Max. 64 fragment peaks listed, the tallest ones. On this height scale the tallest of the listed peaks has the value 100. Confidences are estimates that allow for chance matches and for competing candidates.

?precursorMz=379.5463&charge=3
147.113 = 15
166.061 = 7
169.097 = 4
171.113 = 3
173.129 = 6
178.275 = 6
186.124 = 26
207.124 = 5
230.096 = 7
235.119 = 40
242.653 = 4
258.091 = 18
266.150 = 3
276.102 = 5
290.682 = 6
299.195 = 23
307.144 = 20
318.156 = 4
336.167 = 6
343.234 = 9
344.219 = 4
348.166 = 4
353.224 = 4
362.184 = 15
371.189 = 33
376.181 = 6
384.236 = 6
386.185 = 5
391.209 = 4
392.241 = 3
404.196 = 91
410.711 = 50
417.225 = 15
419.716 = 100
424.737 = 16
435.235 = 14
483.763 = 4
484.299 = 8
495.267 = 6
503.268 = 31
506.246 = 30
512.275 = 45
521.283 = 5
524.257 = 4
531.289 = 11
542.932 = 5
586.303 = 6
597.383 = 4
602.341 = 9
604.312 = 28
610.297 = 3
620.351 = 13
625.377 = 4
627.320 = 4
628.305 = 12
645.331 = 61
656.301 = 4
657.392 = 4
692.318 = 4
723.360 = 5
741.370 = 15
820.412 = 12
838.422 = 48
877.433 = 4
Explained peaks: 147.113 y1 +K; 307.144 y2 +C(cam); 404.196 y3 +P; 503.268 y4 +V; 604.312 y5 +T; 741.370 y6 +H; 371.189 y6^2; 838.422 y7 +P; 419.716 y7^2; 483.763 y8^2 +K; 512.275 y9^2 +G; 171.113 b2 +IG; 386.185 y3-H2O; 586.303 y5-H2O; 723.360 y6-H2O; 362.184 y6-H2O^2; 820.412 y7-H2O; 410.711 y7-H2O^2; 186.124 int. GK; 207.124 int. PH-CO; 230.096 int. PC(cam)-CO; 235.119 int. PH; 258.091 int. PC(cam); 318.156 int. PHT-H2O; 336.167 int. PHT; 435.235 int. PHTV; 692.318 int. PHTVPC(cam)
First choice: IGKPHTVPC(cam)K
Confidence: 0.99
Formula: C50H85N15O13S; Mass error: -0.1 ppm; Intensity explained: 67%; Cleavages seen: 9 of 9; Observed mass: 1135.617 Da; Residues the ladder does not order: none

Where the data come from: The study's record names Homo sapiens and Mus musculus. Recorded for this sample: genotype: JMJD5 catalytically dead mutant. Protease for the digest: trypsin. Instrument and fragmentation method: Orbitrap Fusion Lumos, HCD.